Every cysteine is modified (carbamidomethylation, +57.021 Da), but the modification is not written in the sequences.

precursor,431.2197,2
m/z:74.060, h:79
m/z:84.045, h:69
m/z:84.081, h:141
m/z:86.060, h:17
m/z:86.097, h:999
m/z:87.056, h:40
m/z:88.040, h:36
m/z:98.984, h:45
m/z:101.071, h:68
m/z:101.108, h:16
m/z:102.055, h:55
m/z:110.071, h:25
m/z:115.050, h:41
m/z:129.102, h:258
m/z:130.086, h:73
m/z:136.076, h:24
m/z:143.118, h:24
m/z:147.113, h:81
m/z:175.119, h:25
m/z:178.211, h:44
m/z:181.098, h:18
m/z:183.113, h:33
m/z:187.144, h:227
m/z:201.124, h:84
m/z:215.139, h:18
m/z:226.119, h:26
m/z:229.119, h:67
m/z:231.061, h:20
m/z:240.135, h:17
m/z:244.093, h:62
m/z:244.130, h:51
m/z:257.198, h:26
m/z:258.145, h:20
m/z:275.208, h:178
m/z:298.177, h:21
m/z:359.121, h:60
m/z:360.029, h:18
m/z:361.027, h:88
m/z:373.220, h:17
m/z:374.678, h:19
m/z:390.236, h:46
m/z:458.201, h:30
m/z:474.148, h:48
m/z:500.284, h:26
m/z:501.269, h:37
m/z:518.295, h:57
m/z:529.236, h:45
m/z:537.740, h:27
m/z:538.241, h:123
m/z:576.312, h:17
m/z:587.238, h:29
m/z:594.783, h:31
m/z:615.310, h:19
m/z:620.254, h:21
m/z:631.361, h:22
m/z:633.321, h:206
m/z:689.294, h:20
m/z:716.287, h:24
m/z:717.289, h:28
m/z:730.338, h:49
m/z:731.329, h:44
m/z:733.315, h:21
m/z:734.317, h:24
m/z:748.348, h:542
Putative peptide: LN[+0.9840]N[+0.9840]QN[+0.9840]KK
Est. probability: 99%
Could also be: n/a
Modified residues: deamidation on N2, deamidation on N3 and deamidation on N5 | Molecular formula: C35H60N10O15 | Precursor error: +1.0 ppm | Matched intensity: 69% | Precursor neutral mass: 860.425 Da
Peak assignments: [(86.097, "L/I immonium"), (748.348, "y6+"), (129.102, "y1-H2O+"), (633.321, "y5+"), (275.208, "y2+"), (84.081, "K-NH3 immonium"), (201.124, "a2+"), (147.113, "y1+"), (130.086, "y1-NH3+"), (84.045, "Q-NH3 immonium"), (101.071, "Q immonium"), (229.119, "b2+"), (244.093, "N[+0.9840]Q internal"), (359.121, "N[+0.9840]N[+0.9840]Q internal"), (518.295, "y4+"), (244.130, "N[+0.9840]K internal"), (474.148, "N[+0.9840]N[+0.9840]QN[+0.9840] internal"), (390.236, "y3+"), (731.329, "y6-NH3+"), (501.269, "y4-NH3+"), (500.284, "y4-H2O+"), (257.198, "y2-H2O+"), (231.061, "N[+0.9840]N[+0.9840] internal"), (374.678, "y6++"), (101.108, "K immonium")]

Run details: Species of origin: Borreliella burgdorferi. The sample: run type: fraction series; strain: B31-5A4; extract: total proteome, high pH reversed-phase fractionation; fraction: fraction 4.